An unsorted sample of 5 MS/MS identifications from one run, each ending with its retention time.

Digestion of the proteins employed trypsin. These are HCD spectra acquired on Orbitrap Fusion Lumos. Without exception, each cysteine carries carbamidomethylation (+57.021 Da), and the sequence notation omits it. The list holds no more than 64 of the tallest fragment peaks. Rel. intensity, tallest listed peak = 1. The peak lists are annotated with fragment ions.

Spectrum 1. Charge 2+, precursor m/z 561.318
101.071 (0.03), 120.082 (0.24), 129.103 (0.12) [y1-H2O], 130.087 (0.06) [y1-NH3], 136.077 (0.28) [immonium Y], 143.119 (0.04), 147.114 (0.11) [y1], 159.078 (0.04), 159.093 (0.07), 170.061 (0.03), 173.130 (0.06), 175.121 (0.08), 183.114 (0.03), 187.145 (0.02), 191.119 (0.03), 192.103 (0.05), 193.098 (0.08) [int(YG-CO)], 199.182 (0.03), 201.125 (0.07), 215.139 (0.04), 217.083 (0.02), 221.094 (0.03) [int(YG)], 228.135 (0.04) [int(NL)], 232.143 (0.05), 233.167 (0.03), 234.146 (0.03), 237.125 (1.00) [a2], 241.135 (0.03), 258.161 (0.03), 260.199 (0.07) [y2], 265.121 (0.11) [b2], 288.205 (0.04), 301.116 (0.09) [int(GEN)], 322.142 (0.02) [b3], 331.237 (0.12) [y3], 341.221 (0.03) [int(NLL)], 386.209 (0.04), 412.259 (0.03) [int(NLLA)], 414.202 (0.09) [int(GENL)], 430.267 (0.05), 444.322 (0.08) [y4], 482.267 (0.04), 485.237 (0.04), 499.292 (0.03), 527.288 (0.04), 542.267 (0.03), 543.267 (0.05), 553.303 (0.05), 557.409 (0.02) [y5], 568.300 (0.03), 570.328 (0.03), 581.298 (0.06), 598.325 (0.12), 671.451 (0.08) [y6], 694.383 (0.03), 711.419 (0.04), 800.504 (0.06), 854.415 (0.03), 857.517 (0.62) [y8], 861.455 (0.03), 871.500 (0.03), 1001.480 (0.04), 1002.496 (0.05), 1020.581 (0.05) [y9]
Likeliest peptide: TYGENLLAIK (0.99)
Eluted at 55.8 min

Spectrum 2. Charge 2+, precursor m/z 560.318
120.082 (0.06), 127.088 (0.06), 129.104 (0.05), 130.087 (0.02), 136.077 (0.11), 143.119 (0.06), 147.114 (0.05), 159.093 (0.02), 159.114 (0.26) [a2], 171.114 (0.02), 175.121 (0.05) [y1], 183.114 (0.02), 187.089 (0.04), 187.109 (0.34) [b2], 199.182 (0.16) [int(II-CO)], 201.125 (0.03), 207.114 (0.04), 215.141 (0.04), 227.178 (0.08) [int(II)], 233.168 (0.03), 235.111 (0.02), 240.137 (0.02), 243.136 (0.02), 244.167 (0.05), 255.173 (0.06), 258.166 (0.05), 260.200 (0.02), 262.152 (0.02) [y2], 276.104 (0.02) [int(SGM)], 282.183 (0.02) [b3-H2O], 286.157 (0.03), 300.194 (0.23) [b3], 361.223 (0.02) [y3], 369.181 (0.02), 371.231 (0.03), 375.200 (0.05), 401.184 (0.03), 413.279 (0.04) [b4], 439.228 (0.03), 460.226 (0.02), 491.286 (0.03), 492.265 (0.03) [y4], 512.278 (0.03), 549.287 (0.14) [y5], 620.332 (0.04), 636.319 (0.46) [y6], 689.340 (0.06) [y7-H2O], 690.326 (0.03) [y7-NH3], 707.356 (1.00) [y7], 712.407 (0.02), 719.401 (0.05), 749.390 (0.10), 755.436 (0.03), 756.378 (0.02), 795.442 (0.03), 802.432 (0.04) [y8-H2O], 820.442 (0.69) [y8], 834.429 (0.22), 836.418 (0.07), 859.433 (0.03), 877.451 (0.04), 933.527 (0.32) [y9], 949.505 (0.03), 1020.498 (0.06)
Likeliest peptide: SVIIASGMVSR (0.99)
Eluted at 52.0 min

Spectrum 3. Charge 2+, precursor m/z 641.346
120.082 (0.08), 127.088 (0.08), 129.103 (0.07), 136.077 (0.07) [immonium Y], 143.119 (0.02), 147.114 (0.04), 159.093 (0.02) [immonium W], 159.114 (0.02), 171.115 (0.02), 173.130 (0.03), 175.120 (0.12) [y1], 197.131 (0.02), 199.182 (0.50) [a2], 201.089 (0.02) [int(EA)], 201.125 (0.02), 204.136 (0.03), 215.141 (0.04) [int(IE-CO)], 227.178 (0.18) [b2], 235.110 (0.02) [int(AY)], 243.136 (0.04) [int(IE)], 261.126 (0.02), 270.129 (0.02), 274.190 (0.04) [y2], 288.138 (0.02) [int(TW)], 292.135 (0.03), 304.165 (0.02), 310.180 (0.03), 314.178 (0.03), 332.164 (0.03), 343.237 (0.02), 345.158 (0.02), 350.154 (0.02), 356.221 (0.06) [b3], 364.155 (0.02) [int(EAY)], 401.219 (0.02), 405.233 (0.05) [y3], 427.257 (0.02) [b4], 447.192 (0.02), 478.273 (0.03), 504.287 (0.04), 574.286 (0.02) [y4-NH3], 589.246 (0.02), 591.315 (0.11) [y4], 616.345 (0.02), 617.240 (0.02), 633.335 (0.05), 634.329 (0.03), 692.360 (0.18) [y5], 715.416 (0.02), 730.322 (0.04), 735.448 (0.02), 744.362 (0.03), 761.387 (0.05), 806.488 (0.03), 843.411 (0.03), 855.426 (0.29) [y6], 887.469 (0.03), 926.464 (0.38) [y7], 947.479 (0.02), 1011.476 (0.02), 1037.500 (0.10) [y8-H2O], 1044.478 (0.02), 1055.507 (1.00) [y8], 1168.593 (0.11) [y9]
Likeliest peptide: IIEAYTWMVR (0.90)
Eluted at 57.2 min

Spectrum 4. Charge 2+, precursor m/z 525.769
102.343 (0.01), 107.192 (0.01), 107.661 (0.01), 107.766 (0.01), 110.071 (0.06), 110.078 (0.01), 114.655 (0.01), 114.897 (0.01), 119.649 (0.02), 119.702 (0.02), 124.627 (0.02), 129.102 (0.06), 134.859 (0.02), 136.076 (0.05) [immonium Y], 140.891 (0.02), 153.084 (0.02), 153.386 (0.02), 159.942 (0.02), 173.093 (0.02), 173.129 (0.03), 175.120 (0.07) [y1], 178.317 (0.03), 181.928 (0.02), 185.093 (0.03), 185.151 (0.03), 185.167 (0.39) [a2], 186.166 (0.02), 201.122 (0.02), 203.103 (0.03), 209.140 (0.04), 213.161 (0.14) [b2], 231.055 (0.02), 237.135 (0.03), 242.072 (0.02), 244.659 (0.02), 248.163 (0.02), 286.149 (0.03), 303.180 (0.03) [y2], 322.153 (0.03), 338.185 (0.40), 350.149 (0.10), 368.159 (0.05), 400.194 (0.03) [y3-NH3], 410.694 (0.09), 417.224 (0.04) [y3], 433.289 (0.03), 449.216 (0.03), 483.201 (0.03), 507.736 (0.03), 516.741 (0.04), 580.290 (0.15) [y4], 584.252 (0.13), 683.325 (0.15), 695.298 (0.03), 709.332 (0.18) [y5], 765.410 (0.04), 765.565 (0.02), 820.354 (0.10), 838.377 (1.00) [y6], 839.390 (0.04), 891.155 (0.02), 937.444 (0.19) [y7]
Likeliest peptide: IVEEYNQR (0.99)
Eluted at 24.6 min

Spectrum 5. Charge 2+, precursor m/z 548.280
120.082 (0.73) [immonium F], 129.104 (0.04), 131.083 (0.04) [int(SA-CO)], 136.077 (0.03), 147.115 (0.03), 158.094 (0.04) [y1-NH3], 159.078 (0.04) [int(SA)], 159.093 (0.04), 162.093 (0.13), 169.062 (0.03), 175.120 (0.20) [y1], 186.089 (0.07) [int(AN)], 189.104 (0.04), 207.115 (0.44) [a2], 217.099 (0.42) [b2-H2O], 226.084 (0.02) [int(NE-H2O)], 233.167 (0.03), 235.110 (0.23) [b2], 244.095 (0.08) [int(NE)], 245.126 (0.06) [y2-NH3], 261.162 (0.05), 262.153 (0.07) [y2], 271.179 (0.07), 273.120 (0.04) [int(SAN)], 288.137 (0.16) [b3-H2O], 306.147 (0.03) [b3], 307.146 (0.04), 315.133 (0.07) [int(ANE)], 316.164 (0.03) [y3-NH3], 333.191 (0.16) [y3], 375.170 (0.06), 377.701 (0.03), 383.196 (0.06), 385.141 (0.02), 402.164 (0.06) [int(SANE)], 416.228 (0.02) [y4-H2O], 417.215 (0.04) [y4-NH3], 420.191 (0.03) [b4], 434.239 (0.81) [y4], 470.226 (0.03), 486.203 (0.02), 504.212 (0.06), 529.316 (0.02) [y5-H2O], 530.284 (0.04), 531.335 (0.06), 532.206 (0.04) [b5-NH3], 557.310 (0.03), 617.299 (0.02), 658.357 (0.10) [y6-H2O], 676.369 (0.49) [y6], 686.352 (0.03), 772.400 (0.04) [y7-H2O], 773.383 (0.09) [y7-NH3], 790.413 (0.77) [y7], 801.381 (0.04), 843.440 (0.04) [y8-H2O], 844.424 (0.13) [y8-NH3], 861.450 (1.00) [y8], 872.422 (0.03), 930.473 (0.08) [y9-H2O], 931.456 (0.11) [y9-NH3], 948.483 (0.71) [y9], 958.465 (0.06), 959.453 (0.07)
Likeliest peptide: FSANEITASR (0.99)
Eluted at 44.5 min